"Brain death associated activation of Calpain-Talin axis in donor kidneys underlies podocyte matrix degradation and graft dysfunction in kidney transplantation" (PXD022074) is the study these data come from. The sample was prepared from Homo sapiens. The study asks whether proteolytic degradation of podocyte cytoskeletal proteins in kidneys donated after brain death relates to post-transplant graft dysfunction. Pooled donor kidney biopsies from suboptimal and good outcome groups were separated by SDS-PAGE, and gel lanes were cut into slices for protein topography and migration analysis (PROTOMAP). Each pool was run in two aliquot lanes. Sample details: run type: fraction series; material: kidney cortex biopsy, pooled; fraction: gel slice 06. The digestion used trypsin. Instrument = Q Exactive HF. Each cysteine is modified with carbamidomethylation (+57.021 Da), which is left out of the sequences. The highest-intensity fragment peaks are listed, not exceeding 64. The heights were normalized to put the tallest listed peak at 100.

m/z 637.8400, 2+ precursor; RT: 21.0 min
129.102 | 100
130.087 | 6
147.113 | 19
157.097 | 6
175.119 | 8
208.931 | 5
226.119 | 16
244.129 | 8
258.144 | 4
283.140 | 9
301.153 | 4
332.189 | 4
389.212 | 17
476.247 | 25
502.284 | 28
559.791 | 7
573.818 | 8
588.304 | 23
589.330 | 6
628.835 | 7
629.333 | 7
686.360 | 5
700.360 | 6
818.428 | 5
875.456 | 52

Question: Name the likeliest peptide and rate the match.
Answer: VGDKGTQLSGGQK
How sure: high

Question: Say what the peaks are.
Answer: a2 129.102; y1-NH3 130.087; y1 147.113; b2 157.097; a3 244.129; y2-NH3 258.144; y3 332.189; y4 389.212; y5 476.247; y10++ 502.284; y11++ 559.791; y12++ 588.304; y6 589.330; parent-H2O++ 628.835; parent-NH3++ 629.333; b7 686.360; y7-NH3 700.360; y8 818.428; y9 875.456

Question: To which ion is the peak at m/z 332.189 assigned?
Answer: m/z 332.189: y3, the last 3 residues (GQK), charge 1+.

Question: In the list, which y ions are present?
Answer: y1, y3, y4, y5, y6, y8, y9, y10, y11 and y12.